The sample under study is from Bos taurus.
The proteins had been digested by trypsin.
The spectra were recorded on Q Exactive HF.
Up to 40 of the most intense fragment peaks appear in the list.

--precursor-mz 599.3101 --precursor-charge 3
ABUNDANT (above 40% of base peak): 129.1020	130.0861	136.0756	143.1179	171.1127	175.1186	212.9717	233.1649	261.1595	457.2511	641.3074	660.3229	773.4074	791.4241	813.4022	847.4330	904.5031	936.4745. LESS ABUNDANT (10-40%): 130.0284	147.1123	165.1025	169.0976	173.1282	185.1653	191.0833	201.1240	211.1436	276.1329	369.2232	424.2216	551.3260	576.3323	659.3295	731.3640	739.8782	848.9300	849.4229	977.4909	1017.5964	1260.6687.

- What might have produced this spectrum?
  VAFW(+31.99)NELLSQEATKK
Match probability: 90%

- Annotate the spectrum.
  147.1123: y1 | 576.3323: y5 | 791.4241: y7 | 904.5031: y8 | 1017.5964: y9 | 1260.6687: y11 | 739.8782: y12(2+) | 813.4022: y13(2+) | 848.9300: y14(2+) | 171.1127: b2 | 129.1020: y1-H2O | 130.0861: y1-NH3 | 773.4074: y7-H2O | 731.3640: y12-NH3(2+) | 143.1179: a2

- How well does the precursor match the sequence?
  Calculation gives m/z 599.3123, hence an error of -3.8 ppm.

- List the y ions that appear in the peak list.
  y1, y5, y7, y8, y9, y11, y12, y13 and y14.

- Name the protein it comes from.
  Carboxylic ester hydrolase (BREH1, F6RL89), residues 544 to 558.